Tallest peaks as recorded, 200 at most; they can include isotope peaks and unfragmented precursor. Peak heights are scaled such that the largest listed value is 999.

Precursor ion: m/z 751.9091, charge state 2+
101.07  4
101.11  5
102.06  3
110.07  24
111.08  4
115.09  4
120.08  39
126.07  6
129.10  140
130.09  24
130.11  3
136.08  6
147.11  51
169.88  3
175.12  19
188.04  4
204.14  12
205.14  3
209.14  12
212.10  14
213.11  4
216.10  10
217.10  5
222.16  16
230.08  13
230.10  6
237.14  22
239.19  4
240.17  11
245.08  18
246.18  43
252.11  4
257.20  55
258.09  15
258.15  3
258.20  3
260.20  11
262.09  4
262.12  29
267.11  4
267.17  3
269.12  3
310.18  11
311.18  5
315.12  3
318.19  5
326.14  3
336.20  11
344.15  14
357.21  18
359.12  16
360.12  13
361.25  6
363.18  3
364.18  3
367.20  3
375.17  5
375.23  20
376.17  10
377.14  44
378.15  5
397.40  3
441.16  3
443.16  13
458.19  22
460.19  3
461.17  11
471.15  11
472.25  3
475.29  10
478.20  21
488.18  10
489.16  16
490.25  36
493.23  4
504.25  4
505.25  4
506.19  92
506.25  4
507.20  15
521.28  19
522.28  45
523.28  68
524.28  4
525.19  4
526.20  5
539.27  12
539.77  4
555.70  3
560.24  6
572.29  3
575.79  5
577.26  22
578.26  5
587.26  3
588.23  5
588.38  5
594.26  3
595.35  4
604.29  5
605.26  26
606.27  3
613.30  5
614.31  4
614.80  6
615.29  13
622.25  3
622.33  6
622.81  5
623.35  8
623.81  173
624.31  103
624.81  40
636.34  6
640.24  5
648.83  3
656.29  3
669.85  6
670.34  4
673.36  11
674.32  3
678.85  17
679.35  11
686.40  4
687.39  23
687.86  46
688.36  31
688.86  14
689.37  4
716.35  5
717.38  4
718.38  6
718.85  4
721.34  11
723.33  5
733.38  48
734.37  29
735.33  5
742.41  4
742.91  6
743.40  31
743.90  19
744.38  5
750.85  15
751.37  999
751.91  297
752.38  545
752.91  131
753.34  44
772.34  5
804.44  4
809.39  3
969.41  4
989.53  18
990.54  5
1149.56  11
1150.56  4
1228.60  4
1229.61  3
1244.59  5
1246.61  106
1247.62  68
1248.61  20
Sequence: KKPC[Carbamidomethyl]GQSEINTLK
ID confidence: 0.99
Other possibilities: none close
PTMs: carbamidomethylation on C4
Precursor error: +7.6 ppm
Share of listed intensity explained: 31%
Bond coverage: 9 of 12
Species: Homo sapiens
Precursor neutral mass: 1501.804 Da
Residues whose order the peaks leave open: G5-E8
Ions assigned:
- 101.07: imm. Q
- 101.11: a1
- 102.06: imm. E
- 129.10: y1-H2O
- 130.09: y1-NH3
- 130.11: y1-H2O+i
- 147.11: y1
- 239.19: b2-H2O
- 240.17: b2-NH3
- 257.20: b2
- 258.20: b2+i
- 260.20: y2
- 315.12: internal-PC[Carbamidomethyl]G
- 361.25: y3
- 475.29: y4
- 588.38: y5
- 613.30: b11-H2O^2
- 615.29: y11-NH3^2
- 623.81: y11^2
- 624.31: y11^2+i
- 624.81: y11^2+2i
- 669.85: b12-H2O^2
- 670.34: b12-NH3^2
- 678.85: b12^2
- 679.35: b12^2+i
- 687.86: y12^2
- 688.36: y12^2+i
- 688.86: y12^2+2i
- 689.37: y12^2+3i
- 742.91: precursor-H2O^2
- 743.40: precursor-NH3^2
- 743.90: precursor-NH3^2+i
- 751.91: precursor^2
- 989.53: y9
- 1149.56: y10
- 1150.56: y10+i
- 1228.60: y11-H2O
- 1229.61: y11-H2O+i
- 1246.61: y11
- 1247.62: y11+i
- 1248.61: y11+2i

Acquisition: The specimen is from Homo sapiens. Recorded for this sample: material: cell line; clinical group: cervical cancer; strain: ME180C13. Protease used: trypsin. The data were collected using HCD fragmentation.